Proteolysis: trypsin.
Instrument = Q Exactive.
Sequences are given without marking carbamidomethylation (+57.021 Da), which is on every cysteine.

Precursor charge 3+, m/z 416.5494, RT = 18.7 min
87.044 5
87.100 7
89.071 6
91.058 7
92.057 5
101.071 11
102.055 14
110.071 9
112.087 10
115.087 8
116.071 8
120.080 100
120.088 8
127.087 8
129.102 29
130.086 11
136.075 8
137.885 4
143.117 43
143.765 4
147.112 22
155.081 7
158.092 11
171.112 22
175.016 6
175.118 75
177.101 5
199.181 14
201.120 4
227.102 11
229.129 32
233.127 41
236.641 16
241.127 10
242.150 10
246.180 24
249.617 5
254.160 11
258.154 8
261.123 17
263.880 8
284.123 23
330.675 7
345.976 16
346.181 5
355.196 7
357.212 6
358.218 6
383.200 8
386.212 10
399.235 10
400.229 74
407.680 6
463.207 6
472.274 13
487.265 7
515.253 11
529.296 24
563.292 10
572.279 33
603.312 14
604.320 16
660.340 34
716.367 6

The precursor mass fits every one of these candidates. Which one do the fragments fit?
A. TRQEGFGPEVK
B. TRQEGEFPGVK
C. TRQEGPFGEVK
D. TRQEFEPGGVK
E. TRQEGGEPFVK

A

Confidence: firm
Fragment ions:
- 120.080: imm F
- 572.279: b5+
- 129.102: y1-H2O+
- 246.180: y2+
- 529.296: y5+
- 284.123: int(GPE)
- 147.112: y1+
- 236.641: y4++
- 102.055: imm E
- 472.274: y4+
- 515.253: b4+
- 130.086: y1-NH3+
- 101.071: imm Q
- 112.087: imm R-NH3
- 386.212: b3+
- 241.127: b2-NH3+
- 258.154: b2+
- 358.218: a3+
- 357.212: y3-H2O+
- 249.617: b4-NH3++